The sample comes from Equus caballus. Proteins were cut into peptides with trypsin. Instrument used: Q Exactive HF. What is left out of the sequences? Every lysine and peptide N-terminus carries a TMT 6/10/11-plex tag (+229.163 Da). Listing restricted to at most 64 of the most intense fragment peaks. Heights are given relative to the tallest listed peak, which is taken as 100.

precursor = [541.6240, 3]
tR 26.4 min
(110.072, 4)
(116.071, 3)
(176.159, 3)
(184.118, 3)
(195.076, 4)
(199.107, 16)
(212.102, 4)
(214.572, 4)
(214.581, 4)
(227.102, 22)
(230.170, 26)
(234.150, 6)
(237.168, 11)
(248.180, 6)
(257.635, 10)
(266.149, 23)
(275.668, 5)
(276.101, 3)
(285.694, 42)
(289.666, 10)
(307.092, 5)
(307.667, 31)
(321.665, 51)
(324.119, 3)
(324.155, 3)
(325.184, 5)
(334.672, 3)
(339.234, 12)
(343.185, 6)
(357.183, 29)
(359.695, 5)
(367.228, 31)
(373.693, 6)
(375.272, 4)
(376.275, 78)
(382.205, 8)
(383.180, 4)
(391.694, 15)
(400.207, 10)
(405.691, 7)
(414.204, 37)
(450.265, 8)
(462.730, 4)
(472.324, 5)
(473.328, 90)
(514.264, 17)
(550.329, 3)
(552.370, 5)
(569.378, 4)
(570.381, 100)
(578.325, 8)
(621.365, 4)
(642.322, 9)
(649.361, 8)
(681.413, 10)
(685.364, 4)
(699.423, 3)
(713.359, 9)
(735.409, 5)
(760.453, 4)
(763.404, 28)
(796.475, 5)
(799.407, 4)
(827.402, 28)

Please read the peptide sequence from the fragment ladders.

Precursor at m/z 541.6240 and 3+, hence neutral mass 1621.850 Da.

y series, C-terminal end first, starting from the mass of water plus a proton (19.018):
y1 376.275: +357.257 = K(+229.16)
y2 473.328: +97.053 = P
y3 570.381: +97.053 = P
y4 699.423: +129.042 = E
y5 796.475: +97.052 = P
MH+ exceeds the last y ion by 826.38, corresponding to a stretch of undetermined residues

b ladder (N-terminus first), start = proton (1.007):
b1 367.228: +366.221 = H with the terminal +229.16
b2 514.264: +147.036 = M(+15.99)
b3 642.322: +128.058 = Q
b4 713.359: +71.037 = A
b5 827.402: +114.043 = N

The matched sequence, HM[Oxidation]QANPEPPK, has a theoretical mass of 1621.865 Da.

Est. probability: 0.99
Peaks accounted for: imm. H (110.072); b_1++ (184.118); PE-CO internal (199.107); NP internal (212.102); PE internal (227.102); tag ion (230.170); y_2++ (237.168); b_2++ (257.635); M[Oxidation]Q internal (276.101); y_3++ (285.694); b_3++ (321.665); PEP internal (324.155); a_1 (339.234); b_4++ (357.183); b_1 (367.228); y_1 (376.275); b_5-NH3++ (405.691); b_5++ (414.204); b_2-CH4SO (450.265); b_6++ (462.730); y_2 (473.328); b_2 (514.264); y_3-H2O (552.370); y_3 (570.381); b_3-CH4SO (578.325); b_3 (642.322); b_4-CH4SO (649.361); y_4-H2O (681.413); a_4 (685.364); y_4 (699.423); b_4 (713.359); b_5-CH4SO (763.404); y_5 (796.475); a_5 (799.407); b_5 (827.402)